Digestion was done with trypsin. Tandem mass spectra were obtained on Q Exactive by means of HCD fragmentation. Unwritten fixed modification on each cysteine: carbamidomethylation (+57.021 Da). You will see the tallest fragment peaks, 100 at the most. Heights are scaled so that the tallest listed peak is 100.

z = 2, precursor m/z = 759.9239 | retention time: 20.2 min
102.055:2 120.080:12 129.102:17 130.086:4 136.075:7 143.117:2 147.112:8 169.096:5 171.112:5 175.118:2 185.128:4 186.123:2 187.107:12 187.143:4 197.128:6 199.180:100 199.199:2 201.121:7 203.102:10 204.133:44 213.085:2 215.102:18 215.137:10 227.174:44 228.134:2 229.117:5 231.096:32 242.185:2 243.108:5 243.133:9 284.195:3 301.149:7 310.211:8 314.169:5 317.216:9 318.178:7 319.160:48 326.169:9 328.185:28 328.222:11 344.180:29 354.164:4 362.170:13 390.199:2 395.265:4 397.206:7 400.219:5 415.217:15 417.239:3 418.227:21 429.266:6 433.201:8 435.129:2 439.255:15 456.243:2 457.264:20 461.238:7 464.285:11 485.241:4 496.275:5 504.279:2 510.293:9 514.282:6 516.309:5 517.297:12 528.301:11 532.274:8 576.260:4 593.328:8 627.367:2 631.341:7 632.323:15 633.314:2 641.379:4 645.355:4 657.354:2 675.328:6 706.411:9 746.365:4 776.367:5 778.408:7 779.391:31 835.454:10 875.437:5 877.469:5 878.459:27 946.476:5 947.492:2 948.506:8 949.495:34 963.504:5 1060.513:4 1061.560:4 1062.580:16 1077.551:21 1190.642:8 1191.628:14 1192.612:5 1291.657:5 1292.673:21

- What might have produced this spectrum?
  IITELAVFDVVN[Deamidated]GK, probability 99%

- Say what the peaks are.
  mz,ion
102.055,E immonium
120.080,F immonium
129.102,y1-H2O
130.086,y1-NH3
143.117,int. AV-CO
147.112,y1
171.112,int. AV
185.128,int. LA
186.123,y2-H2O
187.107,y2-NH3
187.143,int. IT-CO
197.128,int. IT-H2O
199.180,a2
203.102,int. TE-CO
204.133,y2
213.085,int. TE-H2O
215.102,int. DV
215.137,int. IT
227.174,b2
231.096,int. TE
243.133,int. EL
284.195,int. LAV
301.149,y3-H2O
310.211,b3-H2O
314.169,int. ELA
318.178,int. AVF
319.160,y3
326.169,int. ITE-H2O
328.222,b3
344.180,int. ITE
362.170,int. VFD
390.199,y7 2+
400.219,y4-H2O
415.217,int. TELA
418.227,y4
429.266,a4
439.255,b4-H2O
457.264,b4
461.238,int. VFDV
517.297,y5
632.323,y6
641.379,b6
779.391,y7
878.459,y8
949.495,y9
1062.580,y10
1191.628,y11
1292.673,y12

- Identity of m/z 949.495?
  m/z 949.495 is assigned as y9, that is, the last 9 residues (AVFDVVNGK), charge 1+.

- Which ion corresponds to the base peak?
  The identity of the m/z 199.180 peak is a2: the first 2 residues (II), charge 1+, minus CO.